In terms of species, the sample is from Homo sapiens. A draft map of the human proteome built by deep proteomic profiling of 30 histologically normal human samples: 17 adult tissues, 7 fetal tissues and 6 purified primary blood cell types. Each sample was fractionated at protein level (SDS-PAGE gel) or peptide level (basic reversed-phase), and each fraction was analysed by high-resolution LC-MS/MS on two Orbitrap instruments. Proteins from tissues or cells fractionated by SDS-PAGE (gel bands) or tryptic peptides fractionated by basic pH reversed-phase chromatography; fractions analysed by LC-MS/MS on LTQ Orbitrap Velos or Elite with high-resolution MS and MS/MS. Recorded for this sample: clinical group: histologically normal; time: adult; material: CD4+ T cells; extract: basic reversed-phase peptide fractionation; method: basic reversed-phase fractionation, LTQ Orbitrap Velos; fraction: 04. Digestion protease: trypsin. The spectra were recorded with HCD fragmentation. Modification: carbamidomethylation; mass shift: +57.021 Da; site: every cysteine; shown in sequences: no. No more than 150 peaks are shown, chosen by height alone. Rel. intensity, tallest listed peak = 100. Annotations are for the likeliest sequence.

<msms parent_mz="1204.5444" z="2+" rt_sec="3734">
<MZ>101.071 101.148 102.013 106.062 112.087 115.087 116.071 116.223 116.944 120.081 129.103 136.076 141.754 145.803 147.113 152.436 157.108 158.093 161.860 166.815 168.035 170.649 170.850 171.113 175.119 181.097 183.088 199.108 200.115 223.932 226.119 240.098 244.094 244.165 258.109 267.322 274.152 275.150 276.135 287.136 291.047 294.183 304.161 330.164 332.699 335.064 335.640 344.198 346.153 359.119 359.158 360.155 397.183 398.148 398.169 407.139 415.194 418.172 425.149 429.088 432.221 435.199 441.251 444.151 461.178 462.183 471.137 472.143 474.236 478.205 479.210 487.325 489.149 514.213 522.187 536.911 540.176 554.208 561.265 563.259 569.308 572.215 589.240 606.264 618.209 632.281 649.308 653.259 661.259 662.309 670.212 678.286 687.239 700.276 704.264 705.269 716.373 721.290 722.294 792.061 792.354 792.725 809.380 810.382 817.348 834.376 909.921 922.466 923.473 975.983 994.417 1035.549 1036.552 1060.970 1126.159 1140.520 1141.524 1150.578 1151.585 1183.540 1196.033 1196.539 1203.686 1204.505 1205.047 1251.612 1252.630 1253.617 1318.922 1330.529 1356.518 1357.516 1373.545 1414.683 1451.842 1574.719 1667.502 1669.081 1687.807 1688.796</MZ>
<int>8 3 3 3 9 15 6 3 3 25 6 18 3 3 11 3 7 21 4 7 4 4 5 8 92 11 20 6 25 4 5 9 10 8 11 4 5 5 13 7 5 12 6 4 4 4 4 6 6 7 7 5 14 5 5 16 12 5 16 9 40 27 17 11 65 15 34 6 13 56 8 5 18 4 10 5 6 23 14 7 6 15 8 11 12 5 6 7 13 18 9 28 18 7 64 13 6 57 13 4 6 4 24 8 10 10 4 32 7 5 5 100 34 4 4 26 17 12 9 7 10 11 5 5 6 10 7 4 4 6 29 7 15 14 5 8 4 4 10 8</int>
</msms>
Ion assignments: 101.071 = imm(Q), 112.087 = imm(R-NH3), 120.081 = imm(F), 136.076 = imm(Y), 157.108 = y1-H2O, 158.093 = y1-NH3, 175.119 = y1, 200.115 = b1, 240.098 = internal EQ-H2O, 244.094 = internal DQ, 258.109 = internal EQ, 287.136 = y2-NH3, 304.161 = y2, 330.164 = internal TDI, 346.153 = b2-NH3, 359.119 = internal DQD, 359.158 = internal TEQ, 407.139 = internal CYT-H2O, 415.194 = y3-NH3, 425.149 = internal CYT, 432.221 = y3, 461.178 = b3-NH3, 462.183 = b3-NH3 iso1, 478.205 = b3, 479.210 = b3 iso1, 522.187 = internal YDQD, 540.176 = internal CYTD, 561.265 = y4, 589.240 = b4-NH3, 606.264 = b4, 662.309 = y5, 704.264 = b5-NH3, 705.269 = b5-NH3 iso1, 721.290 = b5, 722.294 = b5 iso1, 792.354 = y6-NH3, 809.380 = y6, 810.382 = y6 iso1, 817.348 = b6-NH3, 834.376 = b6, 922.466 = y7, 923.473 = y7 iso1, 1035.549 = y8, 1036.552 = y8 iso1, 1150.578 = y9, 1151.585 = y9 iso1, 1196.033 = prec-NH3++, 1196.539 = prec-NH3++ iso1, 1356.518 = b10-NH3, 1357.516 = b10-NH3 iso1, 1373.545 = b10, 1414.683 = y11, 1574.719 = y12, 1687.807 = y13
Leading candidate: [+43.0058]-RYDQDLCYTDILFTEQER (99%)
Modified residues: carbamylation on the N-terminus
Chemical formula: C103H154N28O37S
Calculated mass: 2407.0750 Da
Share of listed intensity explained: 60%
Cleavages seen: 15 of 17
Precursor neutral mass: 2407.074 Da
Order not shown by the fragments: Y2-D3, Y8-T9